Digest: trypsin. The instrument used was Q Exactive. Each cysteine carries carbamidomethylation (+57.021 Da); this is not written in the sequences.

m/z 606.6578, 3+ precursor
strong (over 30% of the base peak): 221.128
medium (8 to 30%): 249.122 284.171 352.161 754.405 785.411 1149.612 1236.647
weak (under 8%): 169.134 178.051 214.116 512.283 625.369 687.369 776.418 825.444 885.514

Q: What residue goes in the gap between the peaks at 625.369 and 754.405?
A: Observed 129.036, residue mass 129.043, matched to glutamate (E).

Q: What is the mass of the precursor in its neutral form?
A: 1816.952 Da, which is the difference m/z − 1.00728 multiplied by 3.

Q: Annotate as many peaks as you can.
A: a2 (221.128), b2 (249.122), y2 (284.171), y4 (512.283), y5 (625.369), y12++ (687.369), y6 (754.405), y14-H2O++ (776.418), y14++ (785.411), y7 (825.444), y10 (1149.612), y11 (1236.647)

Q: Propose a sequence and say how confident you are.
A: {"TFPVHSPNLAEIEVHK": "almost certain"}

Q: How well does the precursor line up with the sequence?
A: The deviation from the calculated m/z of 606.6563 is +2.4 ppm.

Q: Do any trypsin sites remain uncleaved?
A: No.